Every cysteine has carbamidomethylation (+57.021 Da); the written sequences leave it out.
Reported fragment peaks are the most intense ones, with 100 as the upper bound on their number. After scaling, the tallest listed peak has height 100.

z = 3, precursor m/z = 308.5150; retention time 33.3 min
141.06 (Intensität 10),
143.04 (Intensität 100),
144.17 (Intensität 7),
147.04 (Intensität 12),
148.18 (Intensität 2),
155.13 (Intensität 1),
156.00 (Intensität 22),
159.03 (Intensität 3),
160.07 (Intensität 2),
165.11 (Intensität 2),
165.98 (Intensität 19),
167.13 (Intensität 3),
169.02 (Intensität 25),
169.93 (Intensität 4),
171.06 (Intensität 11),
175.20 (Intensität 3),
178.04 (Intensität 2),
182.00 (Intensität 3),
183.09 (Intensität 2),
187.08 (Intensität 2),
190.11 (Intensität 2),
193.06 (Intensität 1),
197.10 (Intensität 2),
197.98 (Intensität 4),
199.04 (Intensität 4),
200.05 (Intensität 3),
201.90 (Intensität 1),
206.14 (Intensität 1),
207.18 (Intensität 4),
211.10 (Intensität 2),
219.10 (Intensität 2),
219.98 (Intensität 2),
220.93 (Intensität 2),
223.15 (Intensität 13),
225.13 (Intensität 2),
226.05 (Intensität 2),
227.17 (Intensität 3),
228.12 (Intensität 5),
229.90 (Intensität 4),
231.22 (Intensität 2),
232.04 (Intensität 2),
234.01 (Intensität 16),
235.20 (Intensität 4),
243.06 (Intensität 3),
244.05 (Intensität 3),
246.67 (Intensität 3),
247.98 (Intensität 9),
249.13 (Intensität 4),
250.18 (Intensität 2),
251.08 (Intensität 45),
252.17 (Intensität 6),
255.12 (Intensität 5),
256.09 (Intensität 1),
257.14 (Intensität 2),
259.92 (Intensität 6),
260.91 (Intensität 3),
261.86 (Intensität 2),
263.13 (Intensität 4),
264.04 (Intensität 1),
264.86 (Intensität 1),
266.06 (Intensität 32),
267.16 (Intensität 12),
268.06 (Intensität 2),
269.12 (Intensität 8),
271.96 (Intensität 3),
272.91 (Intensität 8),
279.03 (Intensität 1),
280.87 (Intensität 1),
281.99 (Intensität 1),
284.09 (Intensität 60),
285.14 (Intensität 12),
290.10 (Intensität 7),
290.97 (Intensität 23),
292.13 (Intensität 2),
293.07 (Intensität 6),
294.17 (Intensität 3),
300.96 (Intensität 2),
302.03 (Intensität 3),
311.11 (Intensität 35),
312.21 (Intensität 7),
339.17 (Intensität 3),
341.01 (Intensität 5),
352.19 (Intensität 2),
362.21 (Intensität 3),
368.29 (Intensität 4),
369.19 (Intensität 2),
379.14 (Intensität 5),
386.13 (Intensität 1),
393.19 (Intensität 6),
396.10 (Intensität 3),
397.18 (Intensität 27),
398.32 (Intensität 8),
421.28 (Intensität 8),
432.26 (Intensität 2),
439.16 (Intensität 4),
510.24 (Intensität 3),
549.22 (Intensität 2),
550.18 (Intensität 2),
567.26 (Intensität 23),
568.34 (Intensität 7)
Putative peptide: EGGIGIIHK (confidence 99%)
Error: -0.5 ppm
Intensity explained: 41%
Backbone bonds with an ion: 6 of 8
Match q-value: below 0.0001
Species: Filifactor alocis
Neutral mass: 922.523 Da
Order not fixed by the main ion series: E1-G3
Annotated peaks:
y2++: 143.04
y1+: 147.04
b2-H2O+: 169.02
y4+++: 171.06
b3+: 244.05
y2-H2O+: 266.06
y2+: 284.09
y3+: 397.18
y3+ isotope: 398.32
y4+: 510.24
y5+: 567.26
y5+ isotope: 568.34

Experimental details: Biological source: Filifactor alocis. Conditions of this sample: material: cells; medium: fastidious anaerobe agar; time: 3 days; extract: tryptic digest (PreOmics iST). Proteolytic enzyme: trypsin. MS2 spectra: HCD, acquired on Orbitrap Fusion. Fragment masses are of low resolution, good to about 0.5 m/z.